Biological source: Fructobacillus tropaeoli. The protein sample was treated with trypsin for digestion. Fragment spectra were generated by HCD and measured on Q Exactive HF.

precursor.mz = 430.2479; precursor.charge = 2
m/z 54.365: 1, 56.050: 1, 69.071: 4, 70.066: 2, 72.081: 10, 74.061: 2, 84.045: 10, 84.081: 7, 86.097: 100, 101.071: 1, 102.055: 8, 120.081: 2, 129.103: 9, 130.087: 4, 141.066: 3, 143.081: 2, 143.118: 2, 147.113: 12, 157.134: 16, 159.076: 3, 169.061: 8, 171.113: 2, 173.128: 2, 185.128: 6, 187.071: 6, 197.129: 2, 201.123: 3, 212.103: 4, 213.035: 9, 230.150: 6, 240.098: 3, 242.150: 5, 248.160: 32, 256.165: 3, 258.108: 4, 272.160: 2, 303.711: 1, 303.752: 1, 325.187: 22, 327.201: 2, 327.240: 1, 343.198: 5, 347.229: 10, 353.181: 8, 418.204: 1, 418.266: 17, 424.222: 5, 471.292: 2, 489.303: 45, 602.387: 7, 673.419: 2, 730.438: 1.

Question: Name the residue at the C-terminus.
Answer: Lysine, symbol K.

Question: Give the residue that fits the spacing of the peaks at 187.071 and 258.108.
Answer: The gap equals 71.037 and corresponds to alanine (A), which has a residue mass of 71.037.

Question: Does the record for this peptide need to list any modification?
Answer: No, nothing to report.

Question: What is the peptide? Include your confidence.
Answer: DAALAASLK
Assignment confidence: very high

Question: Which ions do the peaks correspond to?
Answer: {"imm K-NH3": 84.081, "imm L/I": 86.097, "y1-H2O": 129.103, "y1-NH3": 130.087, "internal AA": 143.081, "y1": 147.113, "internal AL-CO": 157.134, "a2": 159.076, "b2-H2O": 169.061, "internal AL": 185.128, "b2": 187.071, "y4-NH3++": 201.123, "b3-H2O": 240.098, "internal AAL": 256.165, "b3": 258.108, "internal ASL": 272.160, "internal AALA": 327.201, "internal LAAS": 343.198, "y3": 347.229, "b4-H2O": 353.181, "y4": 418.266, "b5-H2O": 424.222, "y5-H2O": 471.292, "y5": 489.303, "y6": 602.387, "y7": 673.419}

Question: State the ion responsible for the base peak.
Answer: m/z 86.097: imm L/I, the immonium ion of leucine or isoleucine.

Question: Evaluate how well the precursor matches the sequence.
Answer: The deviation from the calculated m/z of 430.2478 is +0.2 ppm.

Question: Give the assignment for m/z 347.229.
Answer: You are looking at y3 at m/z 347.229, which corresponds to the last 3 residues (SLK), charge 1+.